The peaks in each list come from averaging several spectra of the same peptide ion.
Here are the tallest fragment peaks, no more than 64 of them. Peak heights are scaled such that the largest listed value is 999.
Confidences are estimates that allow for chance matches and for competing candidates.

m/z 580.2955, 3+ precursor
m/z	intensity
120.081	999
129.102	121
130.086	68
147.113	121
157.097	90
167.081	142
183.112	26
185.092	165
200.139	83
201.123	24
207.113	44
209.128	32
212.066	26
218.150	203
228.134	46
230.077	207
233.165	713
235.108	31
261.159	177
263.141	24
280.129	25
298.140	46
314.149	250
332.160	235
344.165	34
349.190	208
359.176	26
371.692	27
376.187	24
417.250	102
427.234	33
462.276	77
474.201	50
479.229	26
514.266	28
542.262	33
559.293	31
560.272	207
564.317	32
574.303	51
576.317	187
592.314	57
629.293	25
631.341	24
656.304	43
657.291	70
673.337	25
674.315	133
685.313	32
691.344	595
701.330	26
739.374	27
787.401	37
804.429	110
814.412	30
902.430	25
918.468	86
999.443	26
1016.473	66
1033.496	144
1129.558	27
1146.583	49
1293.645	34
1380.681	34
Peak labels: 147.113 -> y1 | 218.150 -> y2 | 349.190 -> y3 | 462.276 -> y4 | 576.317 -> y5 | 691.344 -> y6 | 804.429 -> y7 | 261.159 -> b2 | 592.314 -> b5 | 129.102 -> y1-H2O | 130.086 -> y1-NH3 | 200.139 -> y2-H2O | 201.123 -> y2-NH3 | 332.160 -> y3-NH3 | 559.293 -> y5-NH3 | 673.337 -> y6-H2O | 674.315 -> y6-NH3 | 787.401 -> y7-NH3 | 902.430 -> y8-NH3 | 1016.473 -> y9-H2O | 1129.558 -> y10-H2O | 427.234 -> b4-H2O | 233.165 -> a2 | 564.317 -> a5 | 157.097 -> internal PS-CO | 167.081 -> internal PS-H2O | 185.092 -> internal PS | 207.113 -> internal SF-CO | 228.134 -> internal NL | 230.077 -> internal DN | 235.108 -> internal SF | 359.176 -> internal NLM | 376.187 -> internal FID | 474.201 -> internal DNLM | 560.272 -> internal PSFID | 120.081 -> F immonium
Top candidate: FLPSFIDN[Deamidated]IDNLMAK
Probability: 0.99
Modified residues: deamidation on N8
Chemical formula: C80H123N17O24S
Monoisotopic mass: 1737.8648 Da
Matched intensity: 80%
Bond coverage: 9 of 14
Protein: Sulfite reductase [NADPH] hemoprotein beta-component (cysI, P17846)
Protein's organism: Escherichia coli
Stretches of unproven order: F1-L2, P3-F5, I6-N8

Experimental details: Source organism: Escherichia coli. The fragments were produced by HCD.